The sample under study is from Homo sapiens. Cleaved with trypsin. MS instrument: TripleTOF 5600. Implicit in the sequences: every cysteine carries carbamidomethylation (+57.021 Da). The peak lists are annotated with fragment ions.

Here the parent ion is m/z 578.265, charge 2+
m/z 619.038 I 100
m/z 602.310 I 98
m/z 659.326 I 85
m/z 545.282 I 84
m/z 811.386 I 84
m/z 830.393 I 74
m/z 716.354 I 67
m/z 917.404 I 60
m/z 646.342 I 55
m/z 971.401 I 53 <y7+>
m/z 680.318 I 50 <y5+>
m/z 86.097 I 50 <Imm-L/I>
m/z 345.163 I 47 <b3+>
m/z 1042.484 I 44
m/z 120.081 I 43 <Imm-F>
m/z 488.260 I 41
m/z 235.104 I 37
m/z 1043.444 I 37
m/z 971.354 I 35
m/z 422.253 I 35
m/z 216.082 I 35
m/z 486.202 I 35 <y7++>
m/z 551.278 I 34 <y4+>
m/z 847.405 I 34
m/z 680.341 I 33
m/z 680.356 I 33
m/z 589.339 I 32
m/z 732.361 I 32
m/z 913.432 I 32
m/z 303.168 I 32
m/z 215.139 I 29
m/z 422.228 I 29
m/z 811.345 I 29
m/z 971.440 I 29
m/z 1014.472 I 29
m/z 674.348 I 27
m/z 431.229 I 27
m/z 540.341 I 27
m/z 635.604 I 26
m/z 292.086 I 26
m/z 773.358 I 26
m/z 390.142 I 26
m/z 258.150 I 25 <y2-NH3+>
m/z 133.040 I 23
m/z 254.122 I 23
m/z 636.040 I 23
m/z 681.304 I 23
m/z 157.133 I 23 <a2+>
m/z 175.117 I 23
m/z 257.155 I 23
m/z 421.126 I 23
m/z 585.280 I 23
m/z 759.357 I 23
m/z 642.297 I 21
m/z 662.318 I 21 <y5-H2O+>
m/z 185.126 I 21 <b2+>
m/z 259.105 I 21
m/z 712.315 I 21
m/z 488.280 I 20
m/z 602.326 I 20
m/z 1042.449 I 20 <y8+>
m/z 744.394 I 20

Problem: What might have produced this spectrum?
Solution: LACMEEFQK
ID confidence: very high

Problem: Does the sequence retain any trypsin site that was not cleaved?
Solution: Missed sites: 0.

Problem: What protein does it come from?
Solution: Cytoskeleton-associated protein 5 (CKAP5, Q14008), residues 617 to 625.